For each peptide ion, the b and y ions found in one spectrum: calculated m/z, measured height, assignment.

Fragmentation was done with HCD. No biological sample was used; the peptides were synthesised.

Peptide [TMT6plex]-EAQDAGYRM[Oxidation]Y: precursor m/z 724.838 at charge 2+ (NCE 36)
182.081 4 y1
329.117 3 y2
359.213 32 b1
430.250 15 b2
558.308 17 b3
560.783 31 b8^2+
634.301 2 b9^2+
673.335 100 b4
744.373 15 b5
776.340 9 y6
801.394 30 b6
964.457 14 b7
1090.462 2 y9

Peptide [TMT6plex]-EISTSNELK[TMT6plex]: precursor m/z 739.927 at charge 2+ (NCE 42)
359.213 100 b1
376.276 94 y1
472.297 29 b2
489.360 34 y2
559.329 27 b3
618.402 9 y3
660.377 13 b4
732.445 8 y4
747.409 13 b5
819.477 8 y5
861.452 19 b6
990.494 23 b7
1007.557 15 y7
1103.578 10 b8
1120.641 9 y8

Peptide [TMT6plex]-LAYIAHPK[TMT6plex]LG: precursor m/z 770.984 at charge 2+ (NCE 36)
343.254 23 b1
414.291 27 b2
546.381 7 y3
577.355 33 b3
599.861 1 y9^2+
643.434 100 y4
676.926 15 b8^2+
690.439 27 b4
733.468 8 b9^2+
761.476 41 b5
780.493 11 y5
851.530 12 y6
898.535 19 b6
964.614 6 y7
1127.677 5 y8
1198.715 6 y9

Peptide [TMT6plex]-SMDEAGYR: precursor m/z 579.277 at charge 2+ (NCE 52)
175.119 83 y1
317.202 36 b1
338.182 7 y2
395.204 9 y3
448.243 19 b2
466.241 30 y4
563.270 100 b3
595.283 22 y5
692.312 45 b4
710.310 2 y6
763.349 9 b5
820.371 4 b6

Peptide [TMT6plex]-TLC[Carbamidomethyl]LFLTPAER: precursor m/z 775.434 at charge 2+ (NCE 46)
175.119 100 y1
304.162 8 y2
331.218 66 b1
444.302 39 b2
472.251 37 y4
573.299 7 y5
604.333 95 b3
686.383 6 y6
717.417 65 b4
833.452 10 y7
864.485 42 b5
946.536 5 y8
977.569 6 b6
1106.566 6 y9
1219.650 5 y10
1375.749 2 b10

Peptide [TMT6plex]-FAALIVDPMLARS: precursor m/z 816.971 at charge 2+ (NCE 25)
377.239 5 b1
448.276 5 b2
519.313 6 b3
632.397 10 b4
674.365 100 y6
745.481 8 b5
764.450 6 b12^2+
789.392 1 y7
844.549 4 b6
888.461 3 y8
959.576 66 b7
1001.545 3 y9
1114.629 1 y10
1185.666 2 y11
1187.670 1 b9
1256.703 2 y12

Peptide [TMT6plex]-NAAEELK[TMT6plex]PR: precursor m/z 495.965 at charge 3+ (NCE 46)
175.119 100 y1
272.172 53 y2
344.213 52 b1
371.760 17 y4^2+
415.250 79 b2
436.282 8 y5^2+
486.287 59 b3
571.840 9 y8^2+
607.861 6 b7^2+
615.330 59 b4
656.387 5 b8^2+
742.514 7 y4
744.373 60 b5
857.457 20 b6
871.556 9 y5
1000.599 9 y6
1071.636 9 y7
1142.673 6 y8

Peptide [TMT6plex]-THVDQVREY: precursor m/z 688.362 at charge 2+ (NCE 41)
182.081 7 y1
331.218 38 b1
341.690 40 b4^2+
405.719 30 b5^2+
467.225 12 y3
468.277 63 b2
523.257 7 y8^2+
533.304 16 b7^2+
566.293 9 y4
567.345 20 b3
597.825 5 b8^2+
682.372 91 b4
694.352 100 y5
809.379 28 y6
810.431 36 b5
908.447 32 y7
1045.506 43 y8

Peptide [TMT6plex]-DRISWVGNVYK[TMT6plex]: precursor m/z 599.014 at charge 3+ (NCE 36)
251.153 13 b2^2+
270.173 3 y2^2+
307.695 2 b3^2+
345.197 9 b1
351.211 10 b4^2+
376.276 65 y1
444.250 16 b5^2+
493.785 16 b6^2+
501.298 5 b2
522.295 18 b7^2+
539.339 100 y2
579.317 64 b8^2+
628.851 17 b9^2+
638.407 25 y3
701.414 5 b4
710.383 6 b10^2+
725.922 6 y10^2+
752.450 12 y4
809.472 48 y5
887.494 12 b5
908.540 9 y6
986.562 6 b6
1043.583 10 b7
1094.620 2 y7
1157.626 16 b8
1256.695 5 b9
1294.736 3 y9
1419.758 3 b10

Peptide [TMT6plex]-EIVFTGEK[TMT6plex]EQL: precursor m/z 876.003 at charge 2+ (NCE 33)
359.213 4 b1
472.297 3 b2
571.365 4 b3
681.905 1 b8^2+
718.434 2 b4
746.427 3 b9^2+
810.456 2 b10^2+
819.481 4 b5
876.503 100 b6
932.525 2 y6
1033.573 1 y7
1180.641 2 y8
1279.710 1 y9

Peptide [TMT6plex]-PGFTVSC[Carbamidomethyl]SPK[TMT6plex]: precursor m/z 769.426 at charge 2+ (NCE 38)
376.276 35 y1
384.244 23 b2
473.328 100 y2
531.313 32 b3
560.361 23 y3
632.361 46 b4
720.391 18 y4
731.429 24 b5
807.423 40 y5
818.461 21 b6
906.492 18 y6
978.492 19 b7
1007.539 13 y7
1065.524 24 b8

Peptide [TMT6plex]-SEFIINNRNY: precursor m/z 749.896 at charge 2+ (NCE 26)
182.081 3 y1
296.124 9 y2
317.202 26 b1
446.245 57 b2
452.225 6 y3
566.268 8 y4
593.313 46 b3
602.338 100 b8^2+
659.359 71 b9^2+
680.311 27 y5
706.397 80 b4
793.395 33 y6
819.481 59 b5
906.479 23 y7
933.524 21 b6
1047.567 13 b7
1053.548 39 y8
1182.590 23 y9